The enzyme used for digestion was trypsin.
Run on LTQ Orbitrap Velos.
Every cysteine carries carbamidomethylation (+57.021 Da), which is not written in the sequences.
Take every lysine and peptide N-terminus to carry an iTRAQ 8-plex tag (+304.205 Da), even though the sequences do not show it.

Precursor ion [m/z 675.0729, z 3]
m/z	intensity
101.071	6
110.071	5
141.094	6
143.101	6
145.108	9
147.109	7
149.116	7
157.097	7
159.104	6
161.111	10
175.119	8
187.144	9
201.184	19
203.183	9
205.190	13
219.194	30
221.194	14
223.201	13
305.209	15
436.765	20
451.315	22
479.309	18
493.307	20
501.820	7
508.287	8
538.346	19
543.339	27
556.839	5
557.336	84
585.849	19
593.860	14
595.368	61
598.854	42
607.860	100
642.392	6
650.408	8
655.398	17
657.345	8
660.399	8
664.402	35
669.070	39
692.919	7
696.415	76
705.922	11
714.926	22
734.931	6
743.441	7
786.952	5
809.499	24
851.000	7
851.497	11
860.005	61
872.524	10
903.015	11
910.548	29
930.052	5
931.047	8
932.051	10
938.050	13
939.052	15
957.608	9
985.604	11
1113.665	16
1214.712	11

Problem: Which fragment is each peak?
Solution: {"y1 +K": 451.315, "y2 +S": 538.346, "y3 +G": 595.368, "y4 +T": 696.415, "y5 +L": 809.499, "y6 +T": 910.548, "b5": 872.524, "b5++": 436.765, "b6 +L": 985.604, "b6++": 493.307, "b7 +Q": 1113.665, "b7++": 557.336, "b8 +T": 1214.712, "b8++": 607.860, "b9++ +L": 664.402, "b10++ +T": 714.926, "b11++ +G": 743.441, "b12++ +S": 786.952, "b3-NH3": 642.392, "b8-H2O++": 598.854, "b9-H2O++": 655.398, "b10-H2O++": 705.922, "a6": 957.608, "precursor-H2O+++": 669.070, "Q immonium": 101.071, "whole tag": 305.209}

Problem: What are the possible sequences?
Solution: TRPVNLQTLTGSK
Probability: 0.99
Runners-up: none close

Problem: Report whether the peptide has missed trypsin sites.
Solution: Count: 0.